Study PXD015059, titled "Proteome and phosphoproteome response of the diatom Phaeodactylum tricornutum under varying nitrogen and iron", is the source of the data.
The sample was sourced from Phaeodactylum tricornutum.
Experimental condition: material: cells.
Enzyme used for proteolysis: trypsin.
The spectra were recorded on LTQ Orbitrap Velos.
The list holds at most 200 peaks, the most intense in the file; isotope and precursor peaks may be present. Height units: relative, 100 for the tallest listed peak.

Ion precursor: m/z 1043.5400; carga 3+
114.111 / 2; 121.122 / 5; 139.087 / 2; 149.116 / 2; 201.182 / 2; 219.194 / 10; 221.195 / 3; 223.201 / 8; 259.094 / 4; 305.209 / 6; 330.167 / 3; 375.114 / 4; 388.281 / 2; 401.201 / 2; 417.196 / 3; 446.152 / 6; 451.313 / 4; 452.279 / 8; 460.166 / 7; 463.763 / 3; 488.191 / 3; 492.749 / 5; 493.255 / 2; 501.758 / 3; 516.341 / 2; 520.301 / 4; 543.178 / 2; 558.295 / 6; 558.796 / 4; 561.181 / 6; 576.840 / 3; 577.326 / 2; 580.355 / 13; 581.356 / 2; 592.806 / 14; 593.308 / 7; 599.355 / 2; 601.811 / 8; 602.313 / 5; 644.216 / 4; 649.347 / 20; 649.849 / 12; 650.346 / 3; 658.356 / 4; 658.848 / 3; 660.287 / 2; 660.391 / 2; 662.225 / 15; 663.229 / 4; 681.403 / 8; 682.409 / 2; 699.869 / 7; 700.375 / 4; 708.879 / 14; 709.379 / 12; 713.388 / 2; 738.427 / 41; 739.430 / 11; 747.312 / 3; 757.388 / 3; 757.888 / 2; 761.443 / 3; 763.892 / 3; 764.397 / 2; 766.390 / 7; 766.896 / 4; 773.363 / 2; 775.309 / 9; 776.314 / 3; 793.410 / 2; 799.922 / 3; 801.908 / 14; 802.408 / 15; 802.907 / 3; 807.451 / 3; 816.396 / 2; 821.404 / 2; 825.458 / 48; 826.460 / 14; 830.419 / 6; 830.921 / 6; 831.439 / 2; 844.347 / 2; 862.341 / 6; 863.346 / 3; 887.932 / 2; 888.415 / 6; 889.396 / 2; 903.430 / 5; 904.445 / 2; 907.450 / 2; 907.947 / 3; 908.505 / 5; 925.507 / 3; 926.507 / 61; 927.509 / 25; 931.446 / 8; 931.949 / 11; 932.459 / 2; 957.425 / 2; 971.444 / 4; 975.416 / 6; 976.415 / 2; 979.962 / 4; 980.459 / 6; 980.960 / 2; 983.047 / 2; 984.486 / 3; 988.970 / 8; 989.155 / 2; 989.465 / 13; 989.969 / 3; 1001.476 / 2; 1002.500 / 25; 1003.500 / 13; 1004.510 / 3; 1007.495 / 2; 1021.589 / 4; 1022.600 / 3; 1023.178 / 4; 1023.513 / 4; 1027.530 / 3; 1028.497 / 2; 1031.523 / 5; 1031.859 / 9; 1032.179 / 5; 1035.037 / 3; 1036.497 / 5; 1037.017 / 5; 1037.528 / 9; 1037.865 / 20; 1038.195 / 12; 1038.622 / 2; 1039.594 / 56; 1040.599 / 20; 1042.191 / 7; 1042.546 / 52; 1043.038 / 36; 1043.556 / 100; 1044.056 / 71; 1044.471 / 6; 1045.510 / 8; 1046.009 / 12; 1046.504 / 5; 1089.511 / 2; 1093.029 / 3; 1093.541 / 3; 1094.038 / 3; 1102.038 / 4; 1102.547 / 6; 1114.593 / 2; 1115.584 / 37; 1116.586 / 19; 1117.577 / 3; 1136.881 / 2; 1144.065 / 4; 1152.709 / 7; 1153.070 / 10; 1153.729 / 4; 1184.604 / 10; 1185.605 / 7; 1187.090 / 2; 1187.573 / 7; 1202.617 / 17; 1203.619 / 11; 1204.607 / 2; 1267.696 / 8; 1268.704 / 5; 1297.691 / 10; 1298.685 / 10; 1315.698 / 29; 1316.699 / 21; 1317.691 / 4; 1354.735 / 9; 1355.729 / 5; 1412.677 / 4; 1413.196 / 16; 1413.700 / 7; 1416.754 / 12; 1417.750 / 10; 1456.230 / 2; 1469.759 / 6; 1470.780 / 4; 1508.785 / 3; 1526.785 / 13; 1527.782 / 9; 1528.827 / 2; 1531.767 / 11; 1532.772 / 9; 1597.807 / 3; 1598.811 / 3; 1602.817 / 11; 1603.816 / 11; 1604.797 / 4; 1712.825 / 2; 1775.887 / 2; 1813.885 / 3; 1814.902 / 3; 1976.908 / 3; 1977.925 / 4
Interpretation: [iTRAQ8plex]-FFNCSVLSITDAGDSDILTSGTK[iTRAQ8plex]E
Reliability: 99%
Molecular formula: C122[13C]14H218N32[15N]2O47S | Backbone bonds with an ion: 22 of 23 | From protein: Ribosomal protein eL8/eL30/eS12/Gadd45 domain-containing protein (PTTT1_LOCUS45542, A0A8J9X7X1) | Residues: 81-104 | Residues whose order the peaks leave open: K23-E24
Fragment ions: tag reporter = 114.111, tag reporter = 121.122, intact tag = 305.209, int(ITD) = 330.167, int(GDSD) = 375.114, int(ITDA) = 401.201, int(SITD) = 417.196, b1 = 452.279, y6 2+ = 463.763, y7 2+ = 520.301, y8 2+ = 576.840, y2 = 580.355, y2 13C = 581.356, b2 = 599.355, y3 = 681.403, y3 13C = 682.409, b3 = 713.388, y4 = 738.427, y4 13C = 739.430, y12 2+ = 763.892, y12 2+ 13C = 764.397, y5-H2O = 807.451, b4 = 816.396, y5 = 825.458, y5 13C = 826.460, b5 = 903.430, y15 2+ = 907.450, y15 2+ 13C = 907.947, y6-H2O = 908.505, y6 = 926.507, y6 13C = 927.509, b6-H2O = 984.486, b6 = 1002.500, b6 13C = 1003.500, b6 13C2 = 1004.510, y17 2+ = 1007.495, y7-H2O = 1021.589, y7-H2O 13C = 1022.600, precursor-H2O 3+ = 1037.528, precursor-NH3 3+ = 1037.865, precursor-NH3 3+ 13C = 1038.195, y7 = 1039.594, y7 13C = 1040.599, b7 = 1115.584, b7 13C = 1116.586, b8-H2O = 1184.604, b8-H2O 13C = 1185.605, b8 = 1202.617, b8 13C = 1203.619, y9 = 1267.696, y9 13C = 1268.704, b9-H2O = 1297.691, b9-NH3 = 1298.685, b9 = 1315.698, b9 13C = 1316.699, b9 13C2 = 1317.691, y10 = 1354.735, y10 13C = 1355.729, b10 = 1416.754, b10 13C = 1417.750, y11 = 1469.759, y12-H2O = 1508.785, y12 = 1526.785, y12 13C = 1527.782, b11 = 1531.767, b11 13C = 1532.772, y13 = 1597.807, y13 13C = 1598.811, b12 = 1602.817, b12 13C = 1603.816, y14 = 1712.825, y15 = 1813.885, y15 13C = 1814.902, b16 = 1976.908, b16 13C = 1977.925